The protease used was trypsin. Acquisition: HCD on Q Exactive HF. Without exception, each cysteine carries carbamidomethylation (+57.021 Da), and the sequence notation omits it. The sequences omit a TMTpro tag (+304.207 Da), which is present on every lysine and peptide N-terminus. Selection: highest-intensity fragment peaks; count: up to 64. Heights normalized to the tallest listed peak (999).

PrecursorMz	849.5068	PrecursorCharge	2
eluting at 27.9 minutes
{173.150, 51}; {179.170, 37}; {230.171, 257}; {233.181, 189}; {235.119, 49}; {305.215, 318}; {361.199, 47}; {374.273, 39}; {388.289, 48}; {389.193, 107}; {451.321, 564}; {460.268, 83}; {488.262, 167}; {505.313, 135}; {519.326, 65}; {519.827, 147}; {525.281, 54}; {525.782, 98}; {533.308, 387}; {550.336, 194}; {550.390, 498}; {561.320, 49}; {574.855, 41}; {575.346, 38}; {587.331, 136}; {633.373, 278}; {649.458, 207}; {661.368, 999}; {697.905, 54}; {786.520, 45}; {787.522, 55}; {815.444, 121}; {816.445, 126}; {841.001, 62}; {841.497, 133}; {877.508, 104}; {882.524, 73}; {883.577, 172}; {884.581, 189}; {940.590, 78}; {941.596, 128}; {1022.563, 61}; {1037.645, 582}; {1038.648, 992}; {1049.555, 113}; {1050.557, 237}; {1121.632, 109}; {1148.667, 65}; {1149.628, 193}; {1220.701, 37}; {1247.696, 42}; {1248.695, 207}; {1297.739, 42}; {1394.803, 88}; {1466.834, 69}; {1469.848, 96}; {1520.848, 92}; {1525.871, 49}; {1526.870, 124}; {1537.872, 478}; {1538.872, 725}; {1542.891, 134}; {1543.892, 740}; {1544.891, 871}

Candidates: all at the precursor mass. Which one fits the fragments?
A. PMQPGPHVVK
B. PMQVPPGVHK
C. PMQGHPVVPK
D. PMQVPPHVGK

The answer is A. Matching the b and y ions to the spectrum gives 14 for A, 6 for B, 6 for C and 6 for D.

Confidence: high, 99%
Explained peaks: y1 (451.321), y2 (550.390), y3 (649.458), y4 (786.520), y5 (883.577), y6 (940.590), y7 (1037.645), y7++ (519.326), b2 (533.308), b3 (661.368), b5 (815.444), b7 (1049.555), b7++ (525.281), b9 (1247.696), y8-NH3 (1148.667), a1 (374.273), a2 (505.313), a3 (633.373), internal PGPH (389.193), internal PGPHV (488.262), internal PGPHVV (587.331), intact tag (305.215), b5 iso1 (816.445), y5 iso1 (884.581)